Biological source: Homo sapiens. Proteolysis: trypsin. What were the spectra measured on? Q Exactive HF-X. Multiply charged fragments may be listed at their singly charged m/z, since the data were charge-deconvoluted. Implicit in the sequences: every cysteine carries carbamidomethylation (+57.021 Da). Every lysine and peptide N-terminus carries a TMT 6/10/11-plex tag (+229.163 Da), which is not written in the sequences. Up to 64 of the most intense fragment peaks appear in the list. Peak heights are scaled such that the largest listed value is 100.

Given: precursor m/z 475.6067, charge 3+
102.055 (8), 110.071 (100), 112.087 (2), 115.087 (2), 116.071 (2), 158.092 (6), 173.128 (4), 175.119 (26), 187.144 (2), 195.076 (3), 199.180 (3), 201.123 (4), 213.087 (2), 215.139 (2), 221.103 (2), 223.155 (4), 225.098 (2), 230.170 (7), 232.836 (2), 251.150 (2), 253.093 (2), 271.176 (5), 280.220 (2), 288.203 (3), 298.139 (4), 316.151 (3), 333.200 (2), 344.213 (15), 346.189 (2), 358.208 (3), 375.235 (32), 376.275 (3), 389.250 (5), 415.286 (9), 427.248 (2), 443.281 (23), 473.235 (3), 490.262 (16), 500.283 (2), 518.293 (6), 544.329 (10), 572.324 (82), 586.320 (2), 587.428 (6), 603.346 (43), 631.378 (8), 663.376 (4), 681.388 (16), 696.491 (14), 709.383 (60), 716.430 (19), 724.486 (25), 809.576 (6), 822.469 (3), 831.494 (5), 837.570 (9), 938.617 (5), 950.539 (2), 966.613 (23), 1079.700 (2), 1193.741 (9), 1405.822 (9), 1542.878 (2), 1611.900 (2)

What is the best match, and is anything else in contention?
NVEHIIDSLR - 99%

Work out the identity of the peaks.
| m/z | ion |
|---|---|
| 110.071 | imm H |
| 572.324 | b3 |
| 709.383 | b4 |
| 603.346 | y5 |
| 375.235 | y3 |
| 175.119 | y1 |
| 443.281 | b2 |
| 716.430 | y6 |
| 490.262 | y4 |
| 681.388 | a4 |
| 344.213 | b1 |
| 544.329 | a3 |
| 415.286 | a2 |
| 102.055 | imm E |
| 230.170 | cleaved tag |
| 158.092 | y1-NH3 |
| 271.176 | y2-NH3 |
| 223.155 | internal HI-CO |
| 173.128 | internal SL-CO |
| 298.139 | internal IDS-H2O |
| 201.123 | internal SL |
| 288.203 | y2 |
| 358.208 | y3-NH3 |
| 473.235 | y4-NH3 |
| 822.469 | b5 |
| 316.151 | internal IDS |
| 427.248 | y7(2+) |
| 251.150 | internal HI |
| 586.320 | y5-NH3 |
| 112.087 | imm R-NH3 |
| 346.189 | b4-H2O(2+) |

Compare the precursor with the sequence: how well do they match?
The error is -0.2 ppm relative to the theoretical m/z of 475.6068.

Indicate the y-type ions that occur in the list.
y1, y2, y3, y4, y5, y6 and y7.